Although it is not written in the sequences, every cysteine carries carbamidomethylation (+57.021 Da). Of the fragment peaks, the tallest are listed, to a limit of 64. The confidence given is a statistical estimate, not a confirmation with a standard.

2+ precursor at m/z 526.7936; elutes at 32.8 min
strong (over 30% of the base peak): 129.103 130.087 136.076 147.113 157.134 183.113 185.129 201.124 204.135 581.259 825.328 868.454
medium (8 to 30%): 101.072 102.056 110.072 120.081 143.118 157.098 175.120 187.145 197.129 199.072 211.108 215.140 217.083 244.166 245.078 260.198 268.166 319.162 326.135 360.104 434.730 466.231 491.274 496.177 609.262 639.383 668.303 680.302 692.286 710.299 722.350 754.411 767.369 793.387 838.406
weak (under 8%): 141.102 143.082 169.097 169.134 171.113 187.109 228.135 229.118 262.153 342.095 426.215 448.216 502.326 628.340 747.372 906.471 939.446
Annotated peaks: 147.11 = y(1) +K | 260.20 = y(2) +I | 502.33 = y(4) +EL | 639.38 = y(5) +H | 754.41 = y(6) +D | 868.45 = y(7) +N | 434.73 = y(7)(2+) | 491.27 = y(8)(2+) +L | 185.13 = b(2) +AL | 680.30 = b(6) | 793.39 = b(7) +L | 906.47 = b(8) +I | 129.10 = y(1)-H2O | 130.09 = y(1)-NH3 | 426.22 = y(7)-NH3(2+) | 157.13 = a(2) | 496.18 = internal NDHE | 102.06 = immonium E | 110.07 = immonium H
Candidates, best first:
1. ALNDHELIK (prob. 99%)
Elemental formula: C46H77N13O15; Mass error: +6.1 ppm; Stretches of unproven order: none

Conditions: Proteins were proteolysed with trypsin. For these measurements the instrument was Q Exactive and fragmentation was done by HCD.